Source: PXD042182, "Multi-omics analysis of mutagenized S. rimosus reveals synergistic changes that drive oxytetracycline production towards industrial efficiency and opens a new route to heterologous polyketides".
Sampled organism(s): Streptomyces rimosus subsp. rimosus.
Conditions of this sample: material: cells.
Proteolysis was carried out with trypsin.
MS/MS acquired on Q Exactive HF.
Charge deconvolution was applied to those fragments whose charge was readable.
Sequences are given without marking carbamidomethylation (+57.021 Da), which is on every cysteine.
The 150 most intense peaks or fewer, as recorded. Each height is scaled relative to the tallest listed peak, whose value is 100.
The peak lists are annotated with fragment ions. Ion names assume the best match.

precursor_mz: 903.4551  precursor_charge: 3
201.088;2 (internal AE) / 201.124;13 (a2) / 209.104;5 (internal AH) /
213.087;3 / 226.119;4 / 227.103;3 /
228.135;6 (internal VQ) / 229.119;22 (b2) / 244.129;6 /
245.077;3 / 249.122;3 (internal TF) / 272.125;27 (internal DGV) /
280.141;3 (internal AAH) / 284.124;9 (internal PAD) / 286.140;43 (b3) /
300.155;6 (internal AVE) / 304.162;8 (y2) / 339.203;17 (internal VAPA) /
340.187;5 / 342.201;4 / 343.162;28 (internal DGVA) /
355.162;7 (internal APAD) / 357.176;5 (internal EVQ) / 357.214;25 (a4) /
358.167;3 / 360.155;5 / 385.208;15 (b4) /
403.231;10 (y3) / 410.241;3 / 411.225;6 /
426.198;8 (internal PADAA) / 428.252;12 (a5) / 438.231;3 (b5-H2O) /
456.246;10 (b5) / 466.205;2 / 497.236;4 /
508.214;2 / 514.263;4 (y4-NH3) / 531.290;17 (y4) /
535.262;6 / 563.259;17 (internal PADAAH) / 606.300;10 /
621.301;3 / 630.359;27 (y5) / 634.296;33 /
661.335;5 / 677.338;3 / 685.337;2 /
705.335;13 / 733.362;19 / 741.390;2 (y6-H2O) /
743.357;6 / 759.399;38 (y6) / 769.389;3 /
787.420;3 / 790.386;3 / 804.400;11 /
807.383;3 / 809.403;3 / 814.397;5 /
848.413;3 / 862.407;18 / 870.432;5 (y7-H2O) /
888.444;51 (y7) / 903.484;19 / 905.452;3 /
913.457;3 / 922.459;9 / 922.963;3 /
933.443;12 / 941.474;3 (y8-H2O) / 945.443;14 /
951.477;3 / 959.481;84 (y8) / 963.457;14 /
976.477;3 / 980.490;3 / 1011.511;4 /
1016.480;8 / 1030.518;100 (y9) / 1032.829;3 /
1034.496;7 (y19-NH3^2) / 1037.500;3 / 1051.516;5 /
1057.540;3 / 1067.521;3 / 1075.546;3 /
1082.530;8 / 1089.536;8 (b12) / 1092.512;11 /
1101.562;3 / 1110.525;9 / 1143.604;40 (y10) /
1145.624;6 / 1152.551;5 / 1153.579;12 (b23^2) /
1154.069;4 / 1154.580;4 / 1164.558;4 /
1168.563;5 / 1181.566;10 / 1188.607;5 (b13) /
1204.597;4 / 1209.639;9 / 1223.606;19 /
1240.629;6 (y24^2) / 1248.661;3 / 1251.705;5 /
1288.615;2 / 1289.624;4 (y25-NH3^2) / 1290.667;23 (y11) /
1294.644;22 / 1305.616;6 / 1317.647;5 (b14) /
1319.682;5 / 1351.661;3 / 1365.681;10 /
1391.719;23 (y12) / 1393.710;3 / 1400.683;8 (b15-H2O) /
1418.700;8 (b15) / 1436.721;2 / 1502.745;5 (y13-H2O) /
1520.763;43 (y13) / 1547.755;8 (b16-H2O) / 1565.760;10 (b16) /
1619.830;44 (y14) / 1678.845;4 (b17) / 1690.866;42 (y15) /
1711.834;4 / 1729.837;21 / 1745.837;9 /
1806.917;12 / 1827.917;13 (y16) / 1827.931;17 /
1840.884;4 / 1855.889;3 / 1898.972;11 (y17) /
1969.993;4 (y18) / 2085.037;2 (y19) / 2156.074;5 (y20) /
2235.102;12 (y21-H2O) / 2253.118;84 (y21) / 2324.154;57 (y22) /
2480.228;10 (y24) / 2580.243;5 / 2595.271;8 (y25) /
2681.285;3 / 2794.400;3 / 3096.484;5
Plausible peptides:
* LDGVAPADAAHAVETFLAAEEVQVER, probability 99%
Mods: none
Molecular formula: C118H186N32O41
Theoretical neutral mass: 2707.3453 Da
Error: -0.7 ppm
Cleavages seen: 24 of 25
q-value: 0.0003
Residues the ladder does not order: E25-R26